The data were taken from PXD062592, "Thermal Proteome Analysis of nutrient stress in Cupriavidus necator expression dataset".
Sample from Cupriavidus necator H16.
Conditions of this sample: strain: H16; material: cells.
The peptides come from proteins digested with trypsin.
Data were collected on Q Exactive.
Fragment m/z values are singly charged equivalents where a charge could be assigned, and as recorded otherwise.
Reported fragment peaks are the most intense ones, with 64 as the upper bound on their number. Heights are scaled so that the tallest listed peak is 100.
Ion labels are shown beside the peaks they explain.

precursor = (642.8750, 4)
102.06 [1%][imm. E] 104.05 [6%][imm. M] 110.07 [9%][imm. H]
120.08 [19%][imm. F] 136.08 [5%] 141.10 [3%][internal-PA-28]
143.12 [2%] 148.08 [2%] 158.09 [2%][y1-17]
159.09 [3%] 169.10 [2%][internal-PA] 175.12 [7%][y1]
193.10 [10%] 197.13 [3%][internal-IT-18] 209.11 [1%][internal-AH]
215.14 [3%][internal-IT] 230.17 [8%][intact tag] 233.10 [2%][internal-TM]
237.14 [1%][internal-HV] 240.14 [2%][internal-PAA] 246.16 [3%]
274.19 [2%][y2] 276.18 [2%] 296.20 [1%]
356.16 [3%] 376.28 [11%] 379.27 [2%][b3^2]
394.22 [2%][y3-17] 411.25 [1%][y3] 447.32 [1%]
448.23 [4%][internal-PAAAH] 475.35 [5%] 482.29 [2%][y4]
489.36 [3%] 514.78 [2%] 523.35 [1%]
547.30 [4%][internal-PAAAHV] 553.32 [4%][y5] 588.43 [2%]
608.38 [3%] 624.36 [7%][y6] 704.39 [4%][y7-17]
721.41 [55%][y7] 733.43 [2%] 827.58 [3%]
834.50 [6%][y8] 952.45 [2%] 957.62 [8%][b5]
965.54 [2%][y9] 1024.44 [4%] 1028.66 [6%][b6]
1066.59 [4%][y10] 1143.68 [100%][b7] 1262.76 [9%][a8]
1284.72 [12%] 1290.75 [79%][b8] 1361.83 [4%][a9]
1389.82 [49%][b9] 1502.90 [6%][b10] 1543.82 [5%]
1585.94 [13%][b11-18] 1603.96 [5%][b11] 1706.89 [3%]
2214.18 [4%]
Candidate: (+229.16)-K(+229.16)AVAEADFVITMLPAAAHVR
Confidence: secure
Elemental formula: C111[13C]8H196N28[15N]2O30S
Calculated monoisotopic mass: 2567.4663 Da
From protein: 3-hydroxyisobutyrate dehydrogenase (mmsB, Q0K1Z3)
Location: 52-71
Observed mass: 2567.471 Da
Order not fixed by the main ion series: K1-V3, A4-E5